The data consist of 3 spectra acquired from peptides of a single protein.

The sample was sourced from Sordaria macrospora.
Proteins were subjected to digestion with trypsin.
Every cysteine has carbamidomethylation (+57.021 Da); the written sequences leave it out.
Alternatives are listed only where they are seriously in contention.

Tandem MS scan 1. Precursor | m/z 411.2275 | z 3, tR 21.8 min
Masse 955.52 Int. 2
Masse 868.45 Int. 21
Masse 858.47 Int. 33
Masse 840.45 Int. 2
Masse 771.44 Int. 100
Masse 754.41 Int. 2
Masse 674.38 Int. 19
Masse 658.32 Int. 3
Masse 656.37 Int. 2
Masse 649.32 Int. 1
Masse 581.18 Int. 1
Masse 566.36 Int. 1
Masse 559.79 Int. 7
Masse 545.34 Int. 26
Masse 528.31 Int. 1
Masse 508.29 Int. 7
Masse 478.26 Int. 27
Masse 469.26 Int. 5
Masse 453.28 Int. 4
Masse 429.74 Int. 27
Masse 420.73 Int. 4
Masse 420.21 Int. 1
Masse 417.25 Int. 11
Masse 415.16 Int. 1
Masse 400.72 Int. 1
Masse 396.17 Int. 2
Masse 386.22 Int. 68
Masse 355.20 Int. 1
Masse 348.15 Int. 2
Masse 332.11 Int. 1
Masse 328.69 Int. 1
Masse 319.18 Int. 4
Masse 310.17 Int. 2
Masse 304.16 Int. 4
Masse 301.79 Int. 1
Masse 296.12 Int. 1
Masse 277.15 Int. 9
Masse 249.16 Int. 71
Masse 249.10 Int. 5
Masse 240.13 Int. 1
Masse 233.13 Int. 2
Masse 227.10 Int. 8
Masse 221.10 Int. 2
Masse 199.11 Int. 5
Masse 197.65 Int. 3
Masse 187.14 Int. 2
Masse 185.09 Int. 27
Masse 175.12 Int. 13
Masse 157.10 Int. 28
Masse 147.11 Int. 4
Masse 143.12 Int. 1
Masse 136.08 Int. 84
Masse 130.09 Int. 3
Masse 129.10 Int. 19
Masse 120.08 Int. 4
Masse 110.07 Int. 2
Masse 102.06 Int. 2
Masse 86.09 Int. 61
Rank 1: IYPSPEKLER
Reliability: 0.99
Fragment assignments: {"imm. E": 102.06, "imm. Y": 136.08, "int. PS-28": 157.10, "y1": 175.12, "int. PS": 185.09, "int. PE-28": 199.11, "int. PE": 227.10, "a2": 249.16, "b2": 277.15, "y2": 304.16, "y8^3": 319.18, "y5-18^2": 328.69, "int. PEK": 355.20, "y6^2": 386.22, "y3": 417.25, "y7-18^2": 420.73, "y7^2": 429.74, "y8-18^2": 469.26, "y8^2": 478.26, "y4-17": 528.31, "y4": 545.34, "y9^2": 559.79, "y5-18": 656.37, "y5": 674.38, "y6-17": 754.41, "y6": 771.44, "y7-18": 840.45, "y7": 858.47, "y8": 955.52}

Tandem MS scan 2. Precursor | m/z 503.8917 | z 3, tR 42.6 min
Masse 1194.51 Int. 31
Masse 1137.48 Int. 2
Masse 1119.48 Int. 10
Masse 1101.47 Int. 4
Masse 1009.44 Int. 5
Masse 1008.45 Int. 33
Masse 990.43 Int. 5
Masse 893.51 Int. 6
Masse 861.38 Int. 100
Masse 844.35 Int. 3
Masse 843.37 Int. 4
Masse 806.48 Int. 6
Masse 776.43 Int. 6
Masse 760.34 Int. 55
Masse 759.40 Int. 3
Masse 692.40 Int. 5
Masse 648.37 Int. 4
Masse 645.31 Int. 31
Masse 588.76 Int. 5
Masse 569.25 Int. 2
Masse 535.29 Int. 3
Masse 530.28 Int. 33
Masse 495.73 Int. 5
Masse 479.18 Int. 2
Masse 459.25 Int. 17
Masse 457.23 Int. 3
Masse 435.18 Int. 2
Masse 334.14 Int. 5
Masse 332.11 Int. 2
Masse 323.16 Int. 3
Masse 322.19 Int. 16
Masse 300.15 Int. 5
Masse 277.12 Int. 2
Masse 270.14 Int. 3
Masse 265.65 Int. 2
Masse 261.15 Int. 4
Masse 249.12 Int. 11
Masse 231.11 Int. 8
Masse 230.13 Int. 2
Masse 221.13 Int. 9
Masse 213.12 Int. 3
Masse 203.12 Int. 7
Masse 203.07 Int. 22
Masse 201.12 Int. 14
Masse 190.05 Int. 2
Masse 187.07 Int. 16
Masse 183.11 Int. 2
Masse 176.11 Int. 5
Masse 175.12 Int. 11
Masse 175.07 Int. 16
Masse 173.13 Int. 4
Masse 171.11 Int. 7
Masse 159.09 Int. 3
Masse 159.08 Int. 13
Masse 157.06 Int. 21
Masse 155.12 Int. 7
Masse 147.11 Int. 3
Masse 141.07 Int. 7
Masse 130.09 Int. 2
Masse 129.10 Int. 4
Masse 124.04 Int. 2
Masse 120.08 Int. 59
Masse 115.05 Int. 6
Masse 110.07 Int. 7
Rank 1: SDIGEFTDDAHFR
Reliability: 0.99
Fragment assignments: {"imm. H": 110.07, "imm. F": 120.08, "int. GE-28": 159.08, "int. IG": 171.11, "a2": 175.07, "y1": 175.12, "int. GE": 187.07, "b2": 203.07, "int. FT-28": 221.13, "y3^2": 230.13, "int. FT-18": 231.11, "int. FT": 249.12, "y4^2": 265.65, "int. EF": 277.12, "int. IGE": 300.15, "y2": 322.19, "y5^2": 323.16, "int. TDD": 332.11, "int. GEF": 334.14, "int. GEFT": 435.18, "y3": 459.25, "int. FTDD": 479.18, "y8-18^2": 495.73, "y4": 530.28, "y9^2": 569.25, "y10-18^2": 588.76, "y5": 645.31, "y6": 760.34, "y7-18": 843.37, "y7-17": 844.35, "y7": 861.38, "y8-18": 990.43, "y8": 1008.45, "y9-18": 1119.48, "y10": 1194.51}

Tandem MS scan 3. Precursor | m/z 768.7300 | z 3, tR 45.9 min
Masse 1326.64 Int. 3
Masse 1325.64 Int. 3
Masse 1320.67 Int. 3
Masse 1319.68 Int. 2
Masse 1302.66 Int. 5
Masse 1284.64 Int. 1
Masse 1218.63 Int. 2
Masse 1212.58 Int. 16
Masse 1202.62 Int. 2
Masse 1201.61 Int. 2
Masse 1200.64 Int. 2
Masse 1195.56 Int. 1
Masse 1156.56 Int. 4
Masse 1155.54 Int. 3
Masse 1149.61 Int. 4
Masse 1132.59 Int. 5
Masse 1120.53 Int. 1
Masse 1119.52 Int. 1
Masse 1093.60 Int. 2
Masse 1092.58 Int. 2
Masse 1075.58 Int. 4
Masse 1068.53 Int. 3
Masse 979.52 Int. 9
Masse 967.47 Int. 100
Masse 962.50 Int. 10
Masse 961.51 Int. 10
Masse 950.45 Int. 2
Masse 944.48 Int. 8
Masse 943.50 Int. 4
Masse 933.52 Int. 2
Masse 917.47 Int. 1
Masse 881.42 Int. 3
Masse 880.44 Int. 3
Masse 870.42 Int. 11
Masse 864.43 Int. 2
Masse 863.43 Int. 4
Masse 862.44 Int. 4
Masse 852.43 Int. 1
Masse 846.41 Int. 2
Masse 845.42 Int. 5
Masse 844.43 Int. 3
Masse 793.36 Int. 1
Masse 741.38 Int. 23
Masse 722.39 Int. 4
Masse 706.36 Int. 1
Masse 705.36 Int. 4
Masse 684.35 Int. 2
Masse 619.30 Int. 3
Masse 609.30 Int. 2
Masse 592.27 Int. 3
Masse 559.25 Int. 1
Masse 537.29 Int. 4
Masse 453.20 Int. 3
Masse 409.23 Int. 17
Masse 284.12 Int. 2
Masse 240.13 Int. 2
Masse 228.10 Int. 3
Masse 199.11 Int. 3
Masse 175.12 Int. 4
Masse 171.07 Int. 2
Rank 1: QTLEHIGTVIGSTPEGFQPHR
Reliability: 0.99
Fragment assignments: {"y1": 175.12, "int. TP": 199.11, "int. PEG": 284.12, "y3": 409.23, "y4": 537.29, "int. PEGFQ": 559.25, "b5-17": 592.27, "b5": 609.30, "y5": 684.35, "b6-17": 705.36, "b6": 722.39, "y6": 741.38, "y7-18": 852.43, "b8-18": 862.44, "b8-17": 863.43, "y7": 870.42, "b8": 880.44, "y8-17": 950.45, "b9-18": 961.51, "b9-17": 962.50, "y8": 967.47, "b9": 979.52, "y9": 1068.53, "b10-17": 1075.58, "b10": 1092.58, "b11-17": 1132.59, "b11": 1149.61, "y10": 1155.54, "y11-17": 1195.56, "y11": 1212.58, "b12-18": 1218.63, "b13-18": 1319.68, "b13-17": 1320.67, "y12": 1325.64, "y12 iso1": 1326.64}

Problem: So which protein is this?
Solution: Transketolase-like pyrimidine-binding domain-containing protein (SMACR_04160, A0A8S8ZP83).

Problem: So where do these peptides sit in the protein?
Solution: QTLEHIGTVIGSTPEGFQPHR (48-68), IYPSPEKLER (243-252), SDIGEFTDDAHFR (302-314).

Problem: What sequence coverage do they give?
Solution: A total of 44 of 464 residues (9%).